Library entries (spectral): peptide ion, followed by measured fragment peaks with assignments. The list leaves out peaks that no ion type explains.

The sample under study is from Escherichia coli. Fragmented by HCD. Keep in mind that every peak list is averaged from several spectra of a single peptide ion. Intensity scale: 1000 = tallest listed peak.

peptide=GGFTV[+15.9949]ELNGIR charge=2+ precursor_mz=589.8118
84.045   99 (imm(E-H2O)) | 86.097   909 (imm(L/I)) | 87.056   64 (a2) | 102.056   80 (imm(E)) | 115.051   132 (b2) | 120.081   1000 (imm(F)) |
171.113   92 (GI internal) | 175.119   296 (y1) | 249.125   72 (FT internal) | 262.119   271 (b3) | 345.154   141 (b4-H2O) | 345.225   61 (y3) |
363.168   82 (b4) | 459.269   170 (y4) | 572.359   170 (y5) | 701.396   415 (y6) | 798.442   60 (y7-H2O) | 816.458   148 (y7) |
917.506   92 (y8)
Confidence in the match: 99%

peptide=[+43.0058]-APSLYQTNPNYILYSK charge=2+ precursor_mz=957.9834
136.077   318 (imm(Y)) | 147.114   155 (y1) | 157.098   91 (PS-CO internal) | 167.083   250 (PS-H2O internal) | 185.093   296 (PS internal) | 201.125   75 (SL internal) |
212.105   201 (b2) | 234.147   388 (y2) | 280.168   503 (PSL-H2O internal) | 281.127   334 (b3-H2O) | 292.132   136 (YQ internal) | 298.179   390 (PSL internal) |
299.138   112 (b3) | 375.168   123 (PNY internal) | 394.212   290 (b4-H2O) | 397.211   415 (y3) | 412.222   80 (b4) | 461.242   218 (PSLY internal) |
488.253   111 (PNYI internal) | 510.297   456 (y4) | 575.281   76 (b5) | 589.302   286 (PSLYQ internal) | 601.339   104 (PNYIL internal) | 623.383   197 (y5) |
690.347   163 (PSLYQT internal) | 764.404   83 (PNYILY internal) | 804.395   190 (b7) | 891.963   80 (y15-H2O^2+) | 892.457   137 (y15-NH3^2+) | 900.482   73 (y7) |
900.968   309 (y15^2+) | 997.542   1000 (y8) | 1015.493   84 (b9) | 1111.583   452 (y9) | 1212.635   625 (y10) | 1322.677   86 (y11-H2O) |
1323.671   229 (y11-NH3) | 1340.694   373 (y11) | 1503.761   444 (y12)
Confidence in the match: 99%

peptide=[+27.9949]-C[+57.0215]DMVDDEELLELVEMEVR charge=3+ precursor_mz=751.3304
175.120   249 (y1) | 201.124   80 (VE-CO internal) | 215.139   327 (EL-CO internal) | 229.119   110 (VE internal) | 243.135   184 (EL internal) | 245.077   68 (DE internal) |
257.161   68 (y2-NH3) | 259.093   110 (EE internal) | 274.188   416 (y2) | 276.066   80 (a2) | 304.060   168 (b2) | 356.221   85 (ELL internal) |
360.105   108 (DDE internal) | 403.232   165 (y3) | 407.106   78 (a3) | 435.102   584 (b3) | 534.170   258 (b4) | 534.272   507 (y4) |
645.304   103 (y5-H2O) | 649.196   109 (b5) | 663.314   1000 (y5) | 762.383   987 (y6) | 764.225   151 (b6) | 875.467   624 (y7) |
893.267   219 (b7) | 986.498   92 (y8-H2O) | 1004.299   79 (b8-H2O) | 1004.510   716 (y8) | 1022.309   452 (b8) | 1117.603   315 (y9) |
1135.393   178 (b9) | 1230.682   89 (y10)
Confidence in the match: 99%

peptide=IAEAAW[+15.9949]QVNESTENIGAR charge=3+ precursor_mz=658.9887
157.132   270 (a2) | 175.117   319 (y1) | 185.126   289 (b2) | 246.154   320 (y2) | 303.174   514 (y3) | 314.169   86 (b3) |
416.256   142 (y4) | 428.247   94 (a5) | 456.243   143 (b5) | 530.300   379 (y5) | 586.284   87 (y11-H2O^2+) | 751.842   121 (y13-NH3^2+) |
760.386   558 (y7) | 786.367   148 (b7) | 847.417   842 (y8) | 976.458   315 (y9) | 1090.499   1000 (y10) | 1189.569   217 (y11)
Confidence in the match: 99%

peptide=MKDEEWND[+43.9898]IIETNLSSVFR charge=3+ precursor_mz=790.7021
173.129   90 (LS-CO internal) | 175.120   375 (y1) | 200.142   104 (NL-CO internal) | 201.125   194 (LS internal) | 215.141   451 (IE-CO internal) | 216.100   106 (TN internal) |
228.136   79 (NL internal) | 243.135   245 (IE internal) | 244.131   269 (KD internal) | 260.145   86 (b2) | 322.189   234 (y2) | 508.291   295 (y4) |
595.324   1000 (y5) | 708.410   473 (y6) | 805.427   126 (y7-NH3) | 819.335   82 (b6) | 822.455   466 (y7) | 923.502   612 (y8) |
1034.541   190 (y9-H2O) | 1035.525   235 (y9-NH3) | 1052.546   758 (y9) | 1165.623   502 (y10)
Confidence in the match: 99%